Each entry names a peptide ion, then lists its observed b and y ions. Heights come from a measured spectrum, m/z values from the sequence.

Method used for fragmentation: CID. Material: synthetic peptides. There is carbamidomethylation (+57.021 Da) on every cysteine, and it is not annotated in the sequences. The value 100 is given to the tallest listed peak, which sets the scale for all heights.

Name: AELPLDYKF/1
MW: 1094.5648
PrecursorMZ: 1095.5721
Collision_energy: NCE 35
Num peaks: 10
411.224 2 b4
457.245 18 y3
524.308 2 b5
572.271 10 y4
639.335 15 b6
782.408 100 y6
802.398 46 b7
895.492 66 y7
930.493 24 b8
1024.535 1 y8

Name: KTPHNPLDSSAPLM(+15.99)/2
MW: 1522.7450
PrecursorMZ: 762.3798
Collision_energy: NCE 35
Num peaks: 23
279.137 4 y2
376.190 69 y3
447.227 8 y4
464.262 5 b4
534.259 2 y5
574.788 4 b11^2+
578.305 14 b5
621.291 12 y6
623.315 6 b12^2+
647.808 11 y12^2+
675.357 2 b6
679.857 61 b13^2+
698.332 13 y13^2+
736.318 5 y7
788.441 5 b7
903.468 26 b8
946.455 29 y9
990.500 5 b9
1060.498 7 y10
1077.532 8 b10
1148.569 100 b11
1294.610 10 y12
1358.706 6 b13

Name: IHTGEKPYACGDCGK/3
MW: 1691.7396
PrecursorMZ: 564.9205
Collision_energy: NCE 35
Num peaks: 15
251.150 22 b2
352.198 3 b3
364.165 10 y3
463.740 1 b8^2+
514.202 6 y9^2+
536.213 2 y5
538.262 1 b5
578.250 3 y10^2+
665.298 5 b12^2+
671.282 25 y12^2+
696.244 3 y6
721.806 100 y13^2+
767.281 3 y7
773.824 3 b14^2+
1027.397 5 y9

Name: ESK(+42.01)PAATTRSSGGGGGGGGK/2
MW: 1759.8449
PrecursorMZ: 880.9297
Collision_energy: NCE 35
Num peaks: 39
261.156 1 y3
375.199 3 y5
387.187 6 b3
432.220 3 y6
489.242 5 y7
546.263 5 y8
555.277 1 b5
568.276 1 y14^2+
603.284 7 y9
603.795 1 y15^2+
608.302 1 b12^2+
626.314 1 b6
665.323 1 b14^2+
687.840 100 y17^2+
690.317 3 y10
693.834 1 b15^2+
722.345 2 b16^2+
727.362 1 b7
772.892 23 y18^2+
777.349 9 y11
807.877 4 b19^2+
816.408 38 y19^2+
933.450 5 y12
984.511 6 b9
1034.497 12 y13
1071.543 1 b10
1135.545 23 y14
1158.575 4 b11
1206.582 15 y15
1215.596 2 b12
1272.618 4 b13
1277.619 5 y16
1329.639 3 b14
1374.672 50 y17
1386.661 4 b15
1443.682 3 b16
1500.704 3 b17
1557.725 4 b18
1614.747 4 b19

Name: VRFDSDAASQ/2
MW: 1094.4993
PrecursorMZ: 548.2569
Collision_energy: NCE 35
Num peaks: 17
234.108 38 y2
256.177 3 b2
305.146 9 y3
376.183 4 y4
396.188 1 b7^2+
403.245 1 b3
431.706 5 b8^2+
475.222 15 b9^2+
491.210 2 y5
518.272 5 b4
578.242 3 y6
605.304 4 b5
720.331 15 b6
791.368 27 b7
840.337 7 y8
862.405 100 b8
949.437 72 b9

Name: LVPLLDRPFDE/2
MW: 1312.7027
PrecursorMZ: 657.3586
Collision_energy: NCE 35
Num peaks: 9
507.209 3 y4
526.319 1 b9^2+
536.381 2 b5
551.282 100 y9^2+
600.817 1 y10^2+
778.337 4 y6
807.509 3 b7
891.421 2 y7
1101.557 6 y9